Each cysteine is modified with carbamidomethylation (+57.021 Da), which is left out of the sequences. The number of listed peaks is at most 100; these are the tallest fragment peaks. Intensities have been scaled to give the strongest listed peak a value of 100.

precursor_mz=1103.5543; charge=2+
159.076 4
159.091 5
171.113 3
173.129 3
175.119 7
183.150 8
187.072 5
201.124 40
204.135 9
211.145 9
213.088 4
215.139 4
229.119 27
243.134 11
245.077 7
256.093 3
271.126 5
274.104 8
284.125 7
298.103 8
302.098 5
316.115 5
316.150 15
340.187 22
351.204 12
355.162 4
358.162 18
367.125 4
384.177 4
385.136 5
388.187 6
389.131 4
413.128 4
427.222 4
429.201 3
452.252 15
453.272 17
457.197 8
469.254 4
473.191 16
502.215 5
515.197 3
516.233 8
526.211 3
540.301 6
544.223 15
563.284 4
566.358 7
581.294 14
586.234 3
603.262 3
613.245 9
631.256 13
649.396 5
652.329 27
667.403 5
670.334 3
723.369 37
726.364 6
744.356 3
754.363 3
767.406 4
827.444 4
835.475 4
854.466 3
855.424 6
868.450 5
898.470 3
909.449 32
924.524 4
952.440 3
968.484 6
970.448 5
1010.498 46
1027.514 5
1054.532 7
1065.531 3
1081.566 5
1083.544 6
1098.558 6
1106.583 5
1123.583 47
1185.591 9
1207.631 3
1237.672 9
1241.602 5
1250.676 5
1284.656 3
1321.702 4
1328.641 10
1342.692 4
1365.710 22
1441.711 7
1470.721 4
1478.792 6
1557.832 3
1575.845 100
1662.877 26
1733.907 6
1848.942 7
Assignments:
- y2 +GK, 204.135
- y3 +F, 351.204
- y4 +T, 452.252
- y5 +E, 581.294
- y6 +A, 652.329
- y7 +A, 723.369
- y8 +W, 909.449
- y9 +T, 1010.498
- y10 +L, 1123.583
- y12 +EI, 1365.710
- y13 +L, 1478.792
- y14 +P, 1575.845
- y15 +S, 1662.877
- y16 +A, 1733.907
- y17 +D, 1848.942
- b2 +DL, 229.119
- b3 +E, 358.162
- b4 +D, 473.191
- b5 +A, 544.223
- b6 +S, 631.256
- b9 +PLE, 970.448
- y5-H2O, 563.284
- y14-H2O, 1557.832
- b5-H2O, 526.211
- b6-H2O, 613.245
- a2, 201.124
- a5, 516.233
- a6, 603.262
- internal-AS, 159.076
- internal-PL-CO, 183.150
- internal-DA, 187.072
- internal-PL, 211.145
- internal-LT, 215.139
- internal-LE, 243.134
- internal-ED, 245.077
- internal-DAS-H2O, 256.093
- internal-DAS, 274.104
- internal-EDA-H2O, 298.103
- internal-EDA, 316.115
- internal-PLE, 340.187
- internal-SPLE, 427.222
- internal-LEDA, 429.201
- internal-PLEI, 453.272
- internal-PLEIL, 566.358
- internal-PLEILT, 667.403
- immonium W, 159.091
Peptide: DLEDASPLEILTWAAETFGK
Certainty: 0.99
Modifications: none
Molecular formula: C100H152N22O34
Share of listed intensity explained: 72%
Bond coverage: 17 of 19
Taxon: Streptomyces rimosus
Precursor neutral mass: 2205.094 Da
Residues whose order the peaks leave open: D1-L2, G19-K20

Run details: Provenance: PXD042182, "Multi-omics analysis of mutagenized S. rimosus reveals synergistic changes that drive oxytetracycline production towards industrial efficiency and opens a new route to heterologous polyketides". The sample is from Streptomyces rimosus subsp. rimosus. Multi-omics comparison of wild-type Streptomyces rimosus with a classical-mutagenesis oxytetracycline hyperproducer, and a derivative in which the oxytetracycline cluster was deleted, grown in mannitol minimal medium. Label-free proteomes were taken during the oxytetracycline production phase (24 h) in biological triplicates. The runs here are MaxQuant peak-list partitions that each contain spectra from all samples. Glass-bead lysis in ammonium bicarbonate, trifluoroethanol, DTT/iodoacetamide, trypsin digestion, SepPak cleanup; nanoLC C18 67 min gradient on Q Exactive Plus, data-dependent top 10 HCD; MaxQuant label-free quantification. The sample: material: cells. Proteolysis was carried out with trypsin. Where isotope peaks gave a fragment's charge, it was converted to its singly charged m/z.